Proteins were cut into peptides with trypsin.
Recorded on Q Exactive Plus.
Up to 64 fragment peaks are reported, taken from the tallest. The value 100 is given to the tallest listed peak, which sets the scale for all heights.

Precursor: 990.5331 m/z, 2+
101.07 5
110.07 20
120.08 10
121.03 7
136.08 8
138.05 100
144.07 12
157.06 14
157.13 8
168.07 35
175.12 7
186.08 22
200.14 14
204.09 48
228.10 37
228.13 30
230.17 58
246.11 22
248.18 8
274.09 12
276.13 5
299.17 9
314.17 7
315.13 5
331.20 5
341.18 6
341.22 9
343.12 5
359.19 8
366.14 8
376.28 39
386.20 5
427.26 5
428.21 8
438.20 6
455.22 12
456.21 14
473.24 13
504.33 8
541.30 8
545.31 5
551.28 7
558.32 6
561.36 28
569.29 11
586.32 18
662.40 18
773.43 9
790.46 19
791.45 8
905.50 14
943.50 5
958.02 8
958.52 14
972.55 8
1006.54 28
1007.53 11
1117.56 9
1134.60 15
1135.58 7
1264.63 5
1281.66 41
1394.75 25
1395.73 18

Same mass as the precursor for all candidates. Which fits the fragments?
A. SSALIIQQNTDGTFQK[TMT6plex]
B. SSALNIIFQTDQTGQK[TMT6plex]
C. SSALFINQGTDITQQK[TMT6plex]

The answer is B. Per candidate, the matched b and y ions number 5 for A, 14 for B and 4 for C.

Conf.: firm
Peaks accounted for:
* 101.07 = imm Q
* 120.08 = imm F
* 157.06 = b2-H2O
* 200.14 = internal LN-CO
* 228.10 = b3-H2O
* 228.13 = internal LN
* 230.17 = intact tag
* 246.11 = b3
* 276.13 = internal FQ
* 299.17 = internal ALN
* 331.20 = a4
* 341.18 = b4-H2O
* 341.22 = internal LNI
* 359.19 = b4
* 376.28 = y1
* 386.20 = internal SALN
* 455.22 = b5-H2O
* 456.21 = b5-NH3
* 473.24 = b5
* 504.33 = y2
* 558.32 = a6
* 561.36 = y3
* 569.29 = b6-NH3
* 586.32 = b6
* 662.40 = y4
* 773.43 = y5-NH3
* 790.46 = y5
* 905.50 = y6
* 1006.54 = y7
* 1117.56 = y8-NH3
* 1134.60 = y8
* 1264.63 = y9-NH3
* 1281.66 = y9
* 1394.75 = y10